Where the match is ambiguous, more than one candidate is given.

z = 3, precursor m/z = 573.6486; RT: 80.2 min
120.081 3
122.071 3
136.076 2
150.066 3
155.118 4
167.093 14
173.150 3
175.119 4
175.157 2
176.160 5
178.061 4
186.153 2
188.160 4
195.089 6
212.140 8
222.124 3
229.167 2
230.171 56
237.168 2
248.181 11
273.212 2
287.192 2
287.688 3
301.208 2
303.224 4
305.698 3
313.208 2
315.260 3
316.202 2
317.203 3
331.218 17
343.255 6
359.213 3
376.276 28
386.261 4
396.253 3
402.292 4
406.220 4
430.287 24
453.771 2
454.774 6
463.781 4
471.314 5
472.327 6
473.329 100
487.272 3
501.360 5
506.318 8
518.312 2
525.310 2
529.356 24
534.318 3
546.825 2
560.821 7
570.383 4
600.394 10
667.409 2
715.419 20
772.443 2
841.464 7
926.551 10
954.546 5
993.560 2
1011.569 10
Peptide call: [+229.1629]-TVVADGS[+79.9663]LGHPK[+229.1629]
Confidence in the match: 99%
Elemental formula: C67[13C]8H126N17[15N]2O24P | Calculated mass: 1717.9170 Da | Protein match: Isoform 7 of PALM2-AKAP2 fusion protein (Pakap, O54931-7)
Labelled peaks: 167.093 is internal-GH-CO; 195.089 is internal-GH; 230.171 is whole tag; 237.168 is y2 2+; 303.224 is a1; 305.698 is y3 2+; 331.218 is b1; 376.276 is y1; 402.292 is a2; 430.287 is b2; 453.771 is y7-H3PO4 2+; 473.329 is y2; 501.360 is a3; 529.356 is b3; 600.394 is b4; 667.409 is y4; 715.419 is b5; 772.443 is b6; 841.464 is b7-H3PO4; 954.546 is b8-H3PO4; 1011.569 is b9-H3PO4

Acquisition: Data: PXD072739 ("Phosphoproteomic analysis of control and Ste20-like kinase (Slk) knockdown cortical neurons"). Species sampled: Mus musculus. Conditions of this sample: material: cultured cortical neurons; time: 14-15 days in vitro; medium: Basal Medium Eagle with B-27, FBS, glucose, L-glutamine; extract: phosphopeptide enrichment; mixed conditions: control vector (channels 126-128C) and Slk knockdown shRNA (channels 129N-131). Digestion enzyme: trypsin. The instrument was Q Exactive, and the fragmentation method was HCD.